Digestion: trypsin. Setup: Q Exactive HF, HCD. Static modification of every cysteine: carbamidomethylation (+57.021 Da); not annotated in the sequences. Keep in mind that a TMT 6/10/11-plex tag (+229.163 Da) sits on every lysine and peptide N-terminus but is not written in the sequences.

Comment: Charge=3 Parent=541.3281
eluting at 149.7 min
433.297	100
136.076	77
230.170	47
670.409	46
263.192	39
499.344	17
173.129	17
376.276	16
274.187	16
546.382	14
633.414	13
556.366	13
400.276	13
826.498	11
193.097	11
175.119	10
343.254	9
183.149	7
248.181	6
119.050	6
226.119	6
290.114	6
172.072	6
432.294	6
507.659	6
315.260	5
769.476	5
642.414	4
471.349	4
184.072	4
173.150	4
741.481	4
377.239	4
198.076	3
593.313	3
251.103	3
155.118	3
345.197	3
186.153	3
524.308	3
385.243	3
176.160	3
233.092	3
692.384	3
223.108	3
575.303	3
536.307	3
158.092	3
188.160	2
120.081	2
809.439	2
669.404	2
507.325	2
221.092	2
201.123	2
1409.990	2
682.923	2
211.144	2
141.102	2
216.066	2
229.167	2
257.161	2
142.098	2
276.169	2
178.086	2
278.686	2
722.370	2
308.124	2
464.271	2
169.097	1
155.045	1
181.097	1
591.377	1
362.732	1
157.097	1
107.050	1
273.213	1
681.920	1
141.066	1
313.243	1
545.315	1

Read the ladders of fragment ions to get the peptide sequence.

For the precursor at m/z 541.3281 in charge state 3+, the neutral mass is 1620.962 Da.

y series from the C-terminal end, starting value H2O + H+ (19.018):
y1 376.276: +357.258 = K(+229.16)
y2 433.297: +57.021 = G
y3 546.382: +113.085 = L/I
y4 633.414: +87.032 = S
MH+ - last y ion: 988.56 = a stretch that the mass alone does not identify

b-ion ladder, read starting at the N-terminus, from a single proton (1.007):
b1 343.254: +342.247 = L/I with the terminal +229.16
b2 400.276: +57.022 = G
b3 499.344: +99.068 = V
b4 556.366: +57.022 = G
b5 670.409: +114.043 = N
b6 769.476: +99.067 = V
b7 826.498: +57.022 = G

Given the precursor mass, the b ion at 826.498 and the y ion at 633.414 break bonds that are 163.07 apart: Y

Peptide match IGVGNVGYSIGK; calc. mass 1620.960 Da. Caveat: nothing in these steps tells L from I.

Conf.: almost certain
Assignments:
* 136.08 = imm Y
* 157.10 = internal GV
* 172.07 = internal GN
* 173.13 = internal SI-CO
* 193.10 = internal GY-CO
* 201.12 = internal SI
* 221.09 = internal GY
* 223.11 = internal YS-CO
* 230.17 = cleaved tag
* 233.09 = internal YS-H2O
* 251.10 = internal YS
* 290.11 = internal GYS-H2O
* 308.12 = internal GYS
* 315.26 = a1
* 343.25 = b1
* 376.28 = y1
* 400.28 = b2
* 433.30 = y2
* 471.35 = a3
* 499.34 = b3
* 546.38 = y3
* 556.37 = b4
* 633.41 = y4
* 642.41 = a5
* 670.41 = b5
* 741.48 = a6
* 769.48 = b6
* 826.50 = b7